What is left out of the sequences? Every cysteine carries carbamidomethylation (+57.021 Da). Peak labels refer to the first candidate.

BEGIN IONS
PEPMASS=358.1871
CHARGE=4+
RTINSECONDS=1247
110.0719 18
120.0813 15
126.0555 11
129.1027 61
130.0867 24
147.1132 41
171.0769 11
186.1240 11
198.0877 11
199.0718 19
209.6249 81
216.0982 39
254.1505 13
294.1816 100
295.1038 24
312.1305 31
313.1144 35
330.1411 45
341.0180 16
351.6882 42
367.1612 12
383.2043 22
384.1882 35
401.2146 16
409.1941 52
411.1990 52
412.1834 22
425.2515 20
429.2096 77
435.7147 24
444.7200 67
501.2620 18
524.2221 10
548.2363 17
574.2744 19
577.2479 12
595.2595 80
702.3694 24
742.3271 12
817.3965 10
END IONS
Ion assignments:
147.1132	y1
294.1816	y2
702.3694	y5
351.6882	y5^2+
817.3965	y6
444.7200	y7^2+
501.2620	y8^2+
216.0982	b2
330.1411	b3
429.2096	b4
129.1027	y1-H2O
130.0867	y1-NH3
435.7147	y7-H2O^2+
198.0877	b2-H2O
199.0718	b2-NH3
312.1305	b3-H2O
313.1144	b3-NH3
411.1990	b4-H2O
412.1834	b4-NH3
401.2146	a4
409.1941	internal DHR
524.2221	internal DHRD
110.0719	Imm-H
120.0813	Imm-F
Match: QSNVIADHRDFK, probability 99%
PTMs: none
Chemical formula: C61H96N20O20
Matched intensity: 68%
Bond coverage: 8 of 11
Organism: Homo sapiens
Measured neutral mass: 1428.719 Da
Order taken from the database: Q1-S2, H8-D10

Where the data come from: Taxon: Homo sapiens. Sample details: strain: U2OS; material: cells; extract: SUMO-modified peptides enriched; method: Q Exactive HF, fractionated; fraction: fraction 3. Peptides were generated by digestion with trypsin. The experiment used HCD for fragmentation.